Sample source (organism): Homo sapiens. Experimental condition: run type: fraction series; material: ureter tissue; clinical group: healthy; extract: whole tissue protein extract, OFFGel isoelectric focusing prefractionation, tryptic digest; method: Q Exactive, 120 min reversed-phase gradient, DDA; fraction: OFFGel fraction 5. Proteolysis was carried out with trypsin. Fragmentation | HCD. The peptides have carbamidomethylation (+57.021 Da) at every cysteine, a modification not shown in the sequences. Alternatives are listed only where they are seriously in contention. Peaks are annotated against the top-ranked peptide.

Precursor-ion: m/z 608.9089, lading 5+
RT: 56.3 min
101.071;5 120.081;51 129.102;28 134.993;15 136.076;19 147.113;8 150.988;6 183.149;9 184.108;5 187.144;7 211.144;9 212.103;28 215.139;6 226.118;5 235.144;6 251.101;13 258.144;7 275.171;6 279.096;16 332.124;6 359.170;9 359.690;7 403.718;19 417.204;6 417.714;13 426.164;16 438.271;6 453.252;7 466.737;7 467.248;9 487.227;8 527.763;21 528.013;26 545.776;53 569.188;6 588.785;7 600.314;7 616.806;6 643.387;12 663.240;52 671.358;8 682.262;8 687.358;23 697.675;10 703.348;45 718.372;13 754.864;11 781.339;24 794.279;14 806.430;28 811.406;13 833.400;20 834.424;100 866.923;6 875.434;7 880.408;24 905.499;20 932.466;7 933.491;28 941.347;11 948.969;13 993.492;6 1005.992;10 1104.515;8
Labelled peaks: 147.113 is y1 +K, 275.171 is y2 +Q, 718.372 is y6, 359.690 is y6++, 833.400 is y7 +N[Deamidated], 417.204 is y7++, 932.466 is y8 +V, 466.737 is y8++, 1104.515 is y10 +GD, 616.806 is y11++ +K, 754.864 is y13++ +FE, 811.406 is y14++ +L, 875.434 is y15++ +Q, 948.969 is y16++ +F, 1005.992 is y17++ +N, 703.348 is y18+++ +P, 687.358 is b7, 834.424 is b8 +F, 417.714 is b8++, 933.491 is b9 +V, 467.248 is b9++, 129.102 is y1-H2O, 258.144 is y2-NH3, 866.923 is y15-NH3++, 235.144 is a2, 806.430 is a8, 905.499 is a9, 184.108 is int. PN-CO, 212.103 is int. PN, 359.170 is int. PNF, 487.227 is int. PNFQ, 600.314 is int. PNFQL, 101.071 is imm Q, 120.081 is imm F, 136.076 is imm Y
Matches:
1. YVRPGGGFVPNFQLFEKGDVN[Deamidated]GEKEQK | confident, 99%
Molecular formula: C138H206N36O42
Monoisotopic mass: 3039.5090 Da
Error: -0.3 ppm
Matched intensity: 58%
Source protein: Glutathione peroxidase 3 (GPX3, P22352)
Neutral mass: 3039.508 Da